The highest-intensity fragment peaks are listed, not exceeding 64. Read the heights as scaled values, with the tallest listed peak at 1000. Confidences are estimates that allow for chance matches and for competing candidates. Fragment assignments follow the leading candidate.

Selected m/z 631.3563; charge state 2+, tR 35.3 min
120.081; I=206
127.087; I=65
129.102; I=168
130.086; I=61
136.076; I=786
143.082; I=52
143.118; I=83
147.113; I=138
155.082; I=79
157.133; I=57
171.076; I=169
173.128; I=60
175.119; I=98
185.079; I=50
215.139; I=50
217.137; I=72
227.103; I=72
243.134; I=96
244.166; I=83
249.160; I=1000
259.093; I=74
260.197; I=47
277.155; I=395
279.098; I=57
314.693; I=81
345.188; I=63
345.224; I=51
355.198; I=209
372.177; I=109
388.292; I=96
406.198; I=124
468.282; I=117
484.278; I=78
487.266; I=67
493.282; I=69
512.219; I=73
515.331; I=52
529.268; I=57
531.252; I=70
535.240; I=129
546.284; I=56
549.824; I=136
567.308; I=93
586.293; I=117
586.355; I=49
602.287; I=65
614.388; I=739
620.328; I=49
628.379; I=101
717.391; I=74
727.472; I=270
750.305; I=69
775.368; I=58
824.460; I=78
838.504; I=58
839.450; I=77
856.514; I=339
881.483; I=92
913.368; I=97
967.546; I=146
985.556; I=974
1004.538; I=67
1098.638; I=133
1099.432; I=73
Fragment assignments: 147.113 (y1), 260.197 (y2), 388.292 (y3), 614.388 (y5), 727.472 (y6), 856.514 (y7), 985.556 (y8), 493.282 (y8++), 1098.638 (y9), 549.824 (y9++), 277.155 (b2), 406.198 (b3), 535.240 (b4), 129.102 (y1-H2O), 130.086 (y1-NH3), 838.504 (y7-H2O), 967.546 (y8-H2O), 484.278 (y8-H2O++), 249.160 (a2), 215.139 (int LE-CO), 227.103 (int PE), 243.134 (int LE), 259.093 (int EE), 355.198 (int PEK), 372.177 (int LEE), 468.282 (int LPEK), 136.076 (imm. Y)
Peptide call: YLEELPEKLK (99%)
Molecular formula: C59H96N12O18 | Calculated mass: 1260.6966 Da | Explained intensity: 70% | Bonds covered: 8 of 9 | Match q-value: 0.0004 | Precursor neutral mass: 1260.698 Da | Stretches of unproven order: P6-E7

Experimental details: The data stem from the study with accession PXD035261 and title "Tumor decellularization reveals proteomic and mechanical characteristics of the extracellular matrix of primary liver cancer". Sample from Homo sapiens. For digestion, trypsin was used. The mass spectrometer used was Orbitrap Fusion Lumos, with HCD as the fragmentation method.